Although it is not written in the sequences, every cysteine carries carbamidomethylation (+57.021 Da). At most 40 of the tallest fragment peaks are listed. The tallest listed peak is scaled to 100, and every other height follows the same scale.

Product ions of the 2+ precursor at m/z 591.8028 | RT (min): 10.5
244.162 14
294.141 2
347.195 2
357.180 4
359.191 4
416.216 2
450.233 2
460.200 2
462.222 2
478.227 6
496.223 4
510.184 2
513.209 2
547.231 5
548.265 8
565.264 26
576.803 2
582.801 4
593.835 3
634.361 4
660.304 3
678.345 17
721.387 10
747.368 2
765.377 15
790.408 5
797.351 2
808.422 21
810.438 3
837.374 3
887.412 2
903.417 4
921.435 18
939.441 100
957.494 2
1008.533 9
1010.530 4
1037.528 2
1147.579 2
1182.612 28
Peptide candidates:
  SSSISSFKDPK (confidence 99%)
Precursor neutral mass: 1181.591 Da
Residues whose order the peaks leave open: S3-I4, F7-K8, P10-K11
Fragment annotation: {"244.162": "y2+", "357.180": "b4-H2O+", "359.191": "y3+", "450.233": "SSFK internal", "462.222": "b5+", "478.227": "SFKD internal", "582.801": "prec-H2O++", "634.361": "y5+", "721.387": "y6+", "790.408": "y7-H2O+", "808.422": "y7+", "921.435": "b9-H2O+", "939.441": "b9+", "1008.533": "y9+"}

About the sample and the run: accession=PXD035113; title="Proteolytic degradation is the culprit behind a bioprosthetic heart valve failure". The sample originates from Homo sapiens. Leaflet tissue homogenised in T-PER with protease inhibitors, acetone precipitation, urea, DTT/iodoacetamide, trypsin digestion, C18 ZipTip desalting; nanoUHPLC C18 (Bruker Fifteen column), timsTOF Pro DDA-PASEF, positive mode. The proteins had been digested by trypsin.